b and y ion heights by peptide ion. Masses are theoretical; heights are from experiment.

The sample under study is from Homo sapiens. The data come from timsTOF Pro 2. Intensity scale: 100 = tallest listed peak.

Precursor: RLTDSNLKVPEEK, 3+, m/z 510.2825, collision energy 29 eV
276.1554  45 <y2>, 365.2107  44 <y6 2+>, 405.1980  41 <y3>, 464.7642  31 <b8 2+>, 486.2671  51 <b4>, 502.2508  69 <y4>, 514.2984  53 <b9 2+>, 522.2902  26 <y9 2+>, 562.8248  22 <b10 2+>, 573.2991  42 <b5>,
601.3192  76 <y5>, 627.3461  36 <b11 2+>, 630.3275  32 <y11 2+>, 686.8696  39 <y12 2+>, 687.3420  100 <b6>, 691.8674  31 <b12 2+>, 729.4141  20 <y6>, 800.4261  41 <b7>, 842.4982  7 <y7>, 928.5211  29 <b8>,
1027.5895  44 <b9>

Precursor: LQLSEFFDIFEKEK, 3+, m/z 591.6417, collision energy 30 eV
242.1499  21 <b2>, 276.1554  34 <y2>, 355.2340  26 <b3>, 404.2504  17 <y3>, 528.2740  47 <y8 2+>, 533.2930  12 <y4>, 601.8082  41 <y9 2+>, 666.3295  23 <y10 2+>, 680.3614  26 <y5>, 709.8455  78 <y11 2+>,
718.3770  27 <b6>, 766.3876  100 <y12 2+>, 793.4454  32 <y6>, 830.4169  25 <y13 2+>, 908.4724  37 <y7>, 980.4724  4 <b8>, 1055.5408  39 <y8>, 1202.6093  7 <y9>, 1331.6519  27 <y10>

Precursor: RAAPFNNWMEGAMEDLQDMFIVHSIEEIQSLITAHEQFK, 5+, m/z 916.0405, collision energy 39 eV
344.6743  65 <y5 2+>, 386.1985  76 <b7 2+>, 430.7167  57 <y7 2+>, 479.2381  100 <b8 2+>, 543.3038  40 <b5>, 544.7584  57 <b9 2+>, 551.2824  72 <y4>, 609.2797  62 <b10 2+>, 637.7904  67 <b11 2+>, 688.3413  46 <y5>,
759.3784  37 <y6>, 771.3896  30 <b7>, 772.4094  47 <y13 2+>, 860.4261  28 <y7>, 957.4689  58 <b8>, 1088.5094  23 <b9>, 1345.6106  17 <b12>

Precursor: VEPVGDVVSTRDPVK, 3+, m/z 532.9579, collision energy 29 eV
229.1183  24 <b2>, 343.2340  39 <y3>, 401.7245  36 <y7 2+>, 451.2587  39 <y8 2+>, 500.7929  31 <y9 2+>, 558.3064  26 <y10 2+>, 586.8171  55 <y11 2+>, 636.3513  49 <y12 2+>, 684.8777  100 <y13 2+>, 715.4097  32 <y6>,
749.3990  34 <y14 2+>, 795.4247  21 <b8>, 802.4418  41 <y7>, 901.5101  19 <y8>, 1000.5786  14 <y9>, 1115.6055  14 <y10>, 1139.6055  2 <b11>, 1172.6270  10 <y11>, 1271.6954  13 <y12>

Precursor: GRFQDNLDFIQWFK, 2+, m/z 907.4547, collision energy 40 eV
294.1812  100 <y2>, 480.2605  62 <y3>, 489.2568  89 <b4>, 604.2838  62 <b5>, 608.3191  56 <y4>, 721.4032  36 <y5>, 831.4108  28 <b7>, 868.4716  99 <y6>, 946.4377  57 <b8>, 1093.5061  50 <b9>,
1325.6525  40 <y10>, 1334.6488  15 <b11>, 1520.7281  30 <b12>, 1667.7965  26 <b13>

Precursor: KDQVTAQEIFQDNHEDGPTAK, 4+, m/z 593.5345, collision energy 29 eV
218.1499  7 <y2>, 244.1292  6 <b2>, 286.6556  11 <b5 2+>, 319.1976  7 <y3>, 322.1741  13 <b6 2+>, 372.1878  14 <b3>, 386.2034  11 <b7 2+>, 416.2504  9 <y4>, 427.7038  10 <y8 2+>, 450.7247  17 <b8 2+>,
471.2562  36 <b4>, 473.2718  29 <y5>, 484.7253  11 <y9 2+>, 542.2387  30 <y10 2+>, 572.3038  26 <b5>, 588.2988  14 <y6>, 606.2680  18 <y11 2+>, 643.3409  33 <b6>, 679.8022  100 <y12 2+>, 702.3437  7 <b12 2+>,
717.3414  8 <y7>, 736.3442  40 <y13 2+>, 771.3995  53 <b7>, 800.8655  58 <y14 2+>, 854.4003  12 <y8>, 864.8948  21 <y15 2+>, 892.4159  21 <b15 2+>, 900.4134  1 <y16 2+>, 900.4421  42 <b8>, 968.4432  8 <y9>,
1013.5262  6 <b9>, 1083.4701  16 <y10>, 1211.5287  10 <y11>, 1358.5972  8 <y12>

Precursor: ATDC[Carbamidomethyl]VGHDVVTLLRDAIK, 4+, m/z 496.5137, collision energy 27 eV
465.2926  56 <y8 2+>, 564.3610  40 <y10 2+>, 690.4039  53 <y12 2+>, 715.4461  27 <y6>, 718.9146  100 <y13 2+>, 768.4489  34 <y14 2+>, 826.9067  59 <b15 2+>, 828.5302  42 <y7>, 848.4642  28 <y15 2+>, 929.5778  22 <y8>,
1028.6462  25 <y9>, 1242.7416  26 <y11>

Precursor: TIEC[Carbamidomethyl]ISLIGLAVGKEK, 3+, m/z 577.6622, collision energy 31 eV
215.1390  37 <b2>, 344.1816  39 <b3>, 401.2451  38 <y8 2+>, 457.7871  44 <y9 2+>, 461.2718  30 <y4>, 504.2122  21 <b4>, 514.3292  41 <y10 2+>, 557.8452  41 <y11 2+>, 560.3402  100 <y5>, 614.3872  44 <y12 2+>,
617.2963  33 <b5>, 631.3774  27 <y6>, 694.4025  54 <y13 2+>, 704.3284  36 <b6>, 744.4614  31 <y7>, 758.9238  75 <y14 2+>, 801.4829  56 <y8>, 817.4124  15 <b7>, 914.5670  3 <y9>, 987.5179  20 <b9>,
1027.6510  17 <y10>, 1114.6830  16 <y11>, 1227.7671  18 <y12>

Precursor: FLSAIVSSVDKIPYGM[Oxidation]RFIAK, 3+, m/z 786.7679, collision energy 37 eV
261.1598  63 <b2>, 348.1918  64 <b3>, 419.2289  53 <b4>, 478.3024  47 <y4>, 532.3130  32 <b5>, 549.7919  51 <y9 2+>, 631.3813  57 <b6>, 670.3814  50 <y11 2+>, 718.4134  37 <b7>, 777.4291  12 <y13 2+>,
781.4389  68 <y6>, 789.4323  46 <b15 2+>, 820.9451  33 <y14 2+>, 864.4611  77 <y15 2+>, 913.9953  40 <y16 2+>, 941.0005  67 <b17 2+>, 970.5374  25 <y17 2+>, 1001.5237  33 <y8>, 1006.0559  29 <y18 2+>, 1019.5408  45 <b10>,
1049.5719  100 <y19 2+>, 1098.5764  35 <y9>, 1106.1139  78 <y20 2+>, 1106.5953  41 <b20 2+>, 1211.6605  28 <y10>, 1260.7198  25 <b12>, 1339.7555  30 <y11>, 1454.7825  26 <y12>

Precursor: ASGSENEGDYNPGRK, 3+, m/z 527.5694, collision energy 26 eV
286.1692  52 <y5 2+>, 367.7008  45 <y6 2+>, 453.7250  62 <y8 2+>, 457.2881  32 <y4>, 518.2463  29 <y9 2+>, 571.3311  44 <y5>, 575.2678  44 <y10 2+>, 639.7891  71 <y11 2+>, 675.2580  26 <b7>, 683.3051  50 <y12 2+>,
711.8159  100 <y13 2+>, 717.7977  27 <b14 2+>, 732.2795  32 <b8>, 734.3944  12 <y6>, 755.3318  38 <y14 2+>, 847.3065  29 <b9>, 849.4213  30 <y7>, 906.4428  8 <y8>, 1035.4854  22 <y9>

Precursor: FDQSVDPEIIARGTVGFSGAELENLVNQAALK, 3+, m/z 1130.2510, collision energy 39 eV
260.1969  23 <y2>, 331.2340  100 <y3>, 391.1612  23 <b3>, 577.2617  30 <b5>, 644.3726  61 <y6>, 692.2886  65 <b6>, 743.4410  73 <y7>, 765.3834  89 <b14 2+>, 856.5251  26 <y8>, 916.9625  61 <b17 2+>,
918.3840  62 <b8>, 970.5680  50 <y9>, 1024.5078  7 <b20 2+>, 1089.0291  66 <b21 2+>, 1099.6106  6 <y10>, 1144.5521  34 <b10>, 1145.5712  63 <b22 2+>, 1210.0924  53 <b23 2+>, 1212.6947  41 <y11>, 1215.5892  48 <b11>,
1323.6559  69 <b25 2+>, 1341.7373  29 <y12>, 1373.1902  52 <b26 2+>, 1469.7958  16 <y14>, 1494.2408  15 <b28 2+>, 1529.7594  68 <b14>, 1556.8279  39 <y15>, 1565.2780  57 <b30 2+>

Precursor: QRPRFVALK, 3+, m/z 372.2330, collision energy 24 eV
260.1969  33 <y2>, 269.6641  71 <b4 2+>, 331.2340  32 <y3>, 343.1983  62 <b5 2+>, 382.2197  21 <b3>, 392.7325  72 <b6 2+>, 415.7660  38 <y7 2+>, 428.2510  100 <b7 2+>, 430.3024  39 <y4>, 484.7931  71 <b8 2+>,
685.3893  19 <b5>, 784.4576  22 <b6>, 855.4948  24 <b7>

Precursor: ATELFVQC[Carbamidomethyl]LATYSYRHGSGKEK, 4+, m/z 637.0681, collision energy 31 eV
302.1347  43 <b3>, 415.2187  44 <b4>, 548.3038  25 <y5>, 562.2872  100 <b5>, 574.7940  51 <y10 2+>, 605.3253  43 <y6>, 656.3256  33 <y11 2+>, 661.3555  43 <b6>, 706.8495  48 <y12 2+>, 742.3680  65 <y13 2+>,
742.3842  49 <y7>, 789.4141  26 <b7>, 798.9101  50 <y14 2+>, 878.9254  34 <y15 2+>, 942.9547  33 <y16 2+>, 949.4448  21 <b8>, 992.4889  33 <y17 2+>, 1061.5487  26 <y9>, 1066.0231  42 <y18 2+>, 1148.5807  50 <y10>

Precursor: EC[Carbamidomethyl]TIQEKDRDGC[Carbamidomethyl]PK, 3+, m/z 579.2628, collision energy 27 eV
488.2375  99 <y8 2+>, 552.7587  71 <y9 2+>, 616.7880  100 <y10 2+>, 632.2708  60 <b5>, 673.3301  74 <y11 2+>, 723.8539  47 <y12 2+>, 732.3458  56 <y6>, 746.8114  90 <b12 2+>, 847.3727  6 <y7>, 975.4677  40 <y8>